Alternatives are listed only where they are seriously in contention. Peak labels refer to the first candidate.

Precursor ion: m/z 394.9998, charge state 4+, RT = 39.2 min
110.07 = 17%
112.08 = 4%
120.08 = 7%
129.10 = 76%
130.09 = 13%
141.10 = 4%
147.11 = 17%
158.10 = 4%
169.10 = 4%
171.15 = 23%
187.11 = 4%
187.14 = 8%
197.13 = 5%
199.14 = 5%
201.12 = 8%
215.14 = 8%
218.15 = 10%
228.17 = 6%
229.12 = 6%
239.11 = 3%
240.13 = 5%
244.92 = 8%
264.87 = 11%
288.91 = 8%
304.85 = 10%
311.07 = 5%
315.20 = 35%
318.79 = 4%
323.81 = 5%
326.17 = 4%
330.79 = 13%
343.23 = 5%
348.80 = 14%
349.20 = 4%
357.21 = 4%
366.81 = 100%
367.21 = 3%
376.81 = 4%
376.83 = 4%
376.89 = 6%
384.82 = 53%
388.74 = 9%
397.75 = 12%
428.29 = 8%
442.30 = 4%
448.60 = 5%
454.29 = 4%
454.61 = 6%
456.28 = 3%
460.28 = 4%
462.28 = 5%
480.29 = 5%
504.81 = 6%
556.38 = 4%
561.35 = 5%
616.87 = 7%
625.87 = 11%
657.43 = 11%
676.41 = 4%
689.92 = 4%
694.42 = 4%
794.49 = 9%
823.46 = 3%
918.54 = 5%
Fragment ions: imm H at 110.07, y(1)-H2O at 129.10, y(1)-NH3 at 130.09, y(1) at 147.11, y(3)^2 at 158.10, a(2) at 171.15, b(2) at 199.14, y(2)-NH3 at 201.12, y(2) at 218.15, y(3) at 315.20, internal-TKL at 343.23, internal-HTK-H2O at 349.20, internal-VKE at 357.21, internal-HTK at 367.21, y(7)-H2O^2 at 388.74, y(7)^2 at 397.75, y(4) at 428.29, y(8)^2 at 454.29, b(4) at 456.28, y(12)^3 at 460.28, internal-IHTK at 480.29, y(9)^2 at 504.81, y(5) at 556.38, y(10)^2 at 561.35, y(11)-H2O^2 at 616.87, y(11)^2 at 625.87, y(6) at 657.43, y(12)^2 at 689.92, y(7) at 794.49
Candidates, best first:
1. VVKEITIHTKLPAK: 0.99
PTMs: none; Precursor mass error: -0.7 ppm; Share of listed intensity explained: 48%; Backbone bonds with an ion: 12 of 13; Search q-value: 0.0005; Protein match: Podocalyxin (PODXL, O00592); Position in protein: 409-422; Organism: Homo sapiens; Neutral mass: 1575.970 Da; Order not fixed by the main ion series: none

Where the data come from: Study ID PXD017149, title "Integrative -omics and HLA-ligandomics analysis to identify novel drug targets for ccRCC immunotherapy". The origin of the sample is Homo sapiens. Experimental condition: material: tumor tissue; clinical group: clear cell renal cell carcinoma; extract: HLA class II peptides (Tü39 and L243 immunoprecipitation). Protease treatment was omitted before the peptides were measured. Measured on LTQ Orbitrap (HCD).